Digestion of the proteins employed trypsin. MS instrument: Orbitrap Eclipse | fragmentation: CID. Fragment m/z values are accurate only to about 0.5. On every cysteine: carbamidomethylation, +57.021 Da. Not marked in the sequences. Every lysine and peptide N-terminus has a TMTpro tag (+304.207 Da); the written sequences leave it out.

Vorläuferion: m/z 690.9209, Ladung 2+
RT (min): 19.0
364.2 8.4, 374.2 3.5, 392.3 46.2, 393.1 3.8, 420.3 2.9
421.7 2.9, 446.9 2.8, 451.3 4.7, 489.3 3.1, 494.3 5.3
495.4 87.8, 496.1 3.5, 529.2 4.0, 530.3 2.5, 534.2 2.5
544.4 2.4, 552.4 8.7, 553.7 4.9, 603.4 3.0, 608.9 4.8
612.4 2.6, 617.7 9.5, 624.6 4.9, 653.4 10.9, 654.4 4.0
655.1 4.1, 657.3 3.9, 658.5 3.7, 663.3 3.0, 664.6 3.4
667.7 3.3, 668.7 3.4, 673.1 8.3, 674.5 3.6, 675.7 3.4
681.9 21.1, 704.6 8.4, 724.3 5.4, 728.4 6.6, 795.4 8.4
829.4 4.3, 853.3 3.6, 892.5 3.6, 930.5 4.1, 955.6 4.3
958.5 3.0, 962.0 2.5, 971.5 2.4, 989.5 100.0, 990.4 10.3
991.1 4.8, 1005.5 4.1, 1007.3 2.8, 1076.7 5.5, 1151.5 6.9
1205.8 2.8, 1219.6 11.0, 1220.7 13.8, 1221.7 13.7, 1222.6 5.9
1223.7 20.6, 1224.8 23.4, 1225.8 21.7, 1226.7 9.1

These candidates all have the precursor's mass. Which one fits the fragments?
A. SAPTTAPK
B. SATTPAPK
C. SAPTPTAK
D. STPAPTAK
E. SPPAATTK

The answer is E, SPPAATTK. Count the b and y ions that match: 5 for A, 5 for B, 5 for C, 5 for D and 15 for E.

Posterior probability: 99%
Fragment matches:
* 451.3 = y_1
* 552.4 = y_2
* 653.4 = y_3
* 795.4 = y_5
* 892.5 = y_6
* 989.5 = y_7
* 495.4 = y_7 2+
* 392.3 = b_1
* 489.3 = b_2
* 657.3 = b_4
* 728.4 = b_5
* 829.4 = b_6
* 930.5 = b_7
* 971.5 = y_7-H2O
* 364.2 = a_1
* 681.9 = parent-H2O 2+
* 393.1 = b_1 isotope
* 654.4 = y_3 isotope
* 990.4 = y_7 isotope